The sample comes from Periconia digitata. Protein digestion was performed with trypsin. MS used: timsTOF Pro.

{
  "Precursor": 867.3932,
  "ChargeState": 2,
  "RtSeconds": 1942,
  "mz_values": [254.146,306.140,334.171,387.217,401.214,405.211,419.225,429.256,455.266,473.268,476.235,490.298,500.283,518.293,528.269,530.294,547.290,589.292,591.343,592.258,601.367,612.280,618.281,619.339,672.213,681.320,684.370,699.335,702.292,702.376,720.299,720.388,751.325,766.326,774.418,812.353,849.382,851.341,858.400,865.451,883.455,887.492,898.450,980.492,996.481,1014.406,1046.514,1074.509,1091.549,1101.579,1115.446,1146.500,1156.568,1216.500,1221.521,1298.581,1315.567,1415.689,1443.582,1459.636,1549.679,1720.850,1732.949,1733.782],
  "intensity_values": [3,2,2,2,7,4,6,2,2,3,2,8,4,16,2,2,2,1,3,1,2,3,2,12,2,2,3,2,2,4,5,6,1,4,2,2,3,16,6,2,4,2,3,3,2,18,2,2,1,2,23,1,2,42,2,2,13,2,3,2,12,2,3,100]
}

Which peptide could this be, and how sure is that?
LASFVTTYMEDEAEK (high, 99%)

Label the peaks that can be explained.
precursor at 1733.782, y10 at 1216.500, y9 at 1115.446, y8 at 1014.406, b5 at 518.293, y7 at 851.341, y11 at 1315.567, y13 at 1549.679, b6 at 619.339, a5 at 490.298, b4-H2O at 401.214, precursor-H2O^2 at 858.400, b4 at 419.225, b7 at 720.388, y6 at 720.299, b7-H2O at 702.376, b5-H2O at 500.283, internal ASFV at 405.211, y13-H2O^2 at 766.326, b8 at 883.455, b3-H2O at 254.146, a6 at 591.343, b8-H2O at 865.451, b9-H2O at 996.481, y4 at 476.235, y6-H2O at 702.292

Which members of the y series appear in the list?
y4, y6, y7, y8, y9, y10, y11 and y13.